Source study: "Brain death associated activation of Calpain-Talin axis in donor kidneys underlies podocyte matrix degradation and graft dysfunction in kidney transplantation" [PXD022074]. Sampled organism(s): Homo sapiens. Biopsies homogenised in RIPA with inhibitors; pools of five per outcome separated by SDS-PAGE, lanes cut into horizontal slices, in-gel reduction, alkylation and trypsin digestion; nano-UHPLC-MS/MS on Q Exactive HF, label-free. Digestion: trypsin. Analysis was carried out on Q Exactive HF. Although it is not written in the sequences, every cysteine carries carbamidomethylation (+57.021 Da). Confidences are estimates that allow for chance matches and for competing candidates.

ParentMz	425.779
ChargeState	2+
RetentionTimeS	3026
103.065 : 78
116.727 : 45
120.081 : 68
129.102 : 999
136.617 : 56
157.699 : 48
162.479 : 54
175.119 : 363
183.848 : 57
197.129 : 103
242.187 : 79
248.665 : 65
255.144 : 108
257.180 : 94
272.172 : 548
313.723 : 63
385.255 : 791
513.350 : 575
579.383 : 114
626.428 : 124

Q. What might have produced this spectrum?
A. [-17.0265]-QLLKLPR
Chance of being right: 0.99
Other candidates: none close

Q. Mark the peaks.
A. 175.119 is y1 | 197.129 is a2 | 242.187 is int LK | 248.665 is y4-NH3^2+ | 255.144 is y2-NH3 | 257.180 is y4^2+ | 272.172 is y2 | 313.723 is y5^2+ | 385.255 is y3 | 513.350 is y4 | 579.383 is b5 | 626.428 is y5

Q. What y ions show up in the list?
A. y1, y2, y3, y4 and y5.